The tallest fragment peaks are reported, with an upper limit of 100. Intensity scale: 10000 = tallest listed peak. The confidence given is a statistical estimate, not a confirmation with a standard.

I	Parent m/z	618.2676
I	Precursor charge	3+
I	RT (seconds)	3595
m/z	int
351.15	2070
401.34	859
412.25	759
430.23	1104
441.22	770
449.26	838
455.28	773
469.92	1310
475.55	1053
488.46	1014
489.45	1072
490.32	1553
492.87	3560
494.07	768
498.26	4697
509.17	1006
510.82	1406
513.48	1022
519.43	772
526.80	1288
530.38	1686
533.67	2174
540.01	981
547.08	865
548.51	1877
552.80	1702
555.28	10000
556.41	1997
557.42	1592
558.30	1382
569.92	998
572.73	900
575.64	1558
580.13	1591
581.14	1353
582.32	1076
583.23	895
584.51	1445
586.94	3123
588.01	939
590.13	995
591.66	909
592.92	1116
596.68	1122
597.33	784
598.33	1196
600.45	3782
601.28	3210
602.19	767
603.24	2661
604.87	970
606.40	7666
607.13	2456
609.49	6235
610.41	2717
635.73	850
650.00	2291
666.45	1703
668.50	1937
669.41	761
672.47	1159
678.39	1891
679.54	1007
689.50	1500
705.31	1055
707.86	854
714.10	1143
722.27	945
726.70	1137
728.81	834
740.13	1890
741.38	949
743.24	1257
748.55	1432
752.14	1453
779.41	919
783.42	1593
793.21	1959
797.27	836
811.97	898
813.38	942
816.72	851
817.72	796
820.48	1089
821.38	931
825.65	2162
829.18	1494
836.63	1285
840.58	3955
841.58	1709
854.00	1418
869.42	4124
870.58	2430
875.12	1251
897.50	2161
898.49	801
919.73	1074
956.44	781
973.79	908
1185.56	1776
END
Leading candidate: YSEDSSAESGGDLGFFGK (0.99)
Elemental formula: C80H113N19O32; Precursor error: +0.6 ppm; Bonds covered: 11 of 17; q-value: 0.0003; Neutral mass: 1851.781 Da; Order taken from the database: Y1-S6, A7-E8
Fragment annotation:
351.15  y3
449.26  y9^2+
492.87  y10^2+
498.26  y4
555.28  y5
556.41  y5 isotope
592.92  y12^2+
650.00  b13^2+
668.50  y6
678.39  b14^2+
722.27  b7-H2O
783.42  y7
825.65  b16^2+
840.58  y8
841.58  y8 isotope
854.00  b17^2+
869.42  b8
870.58  b8 isotope
897.50  y9
898.49  y9 isotope
956.44  b9
1185.56  b12

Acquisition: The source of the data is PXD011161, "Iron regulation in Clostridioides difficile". Sampled organism(s): Clostridioides difficile 050-P50-2011. Conditions of this sample: material: cells (cytoplasmic proteome); genotype: wild type; treatment: high iron; dose: 15 µM iron; time: exponential growth phase; medium: Clostridium difficile minimal medium (CDMM). Proteins were subjected to digestion with trypsin. Peptides were fragmented with CID and the spectra were recorded on LTQ Orbitrap Elite. Expect fragment mass errors of up to 0.5 m/z.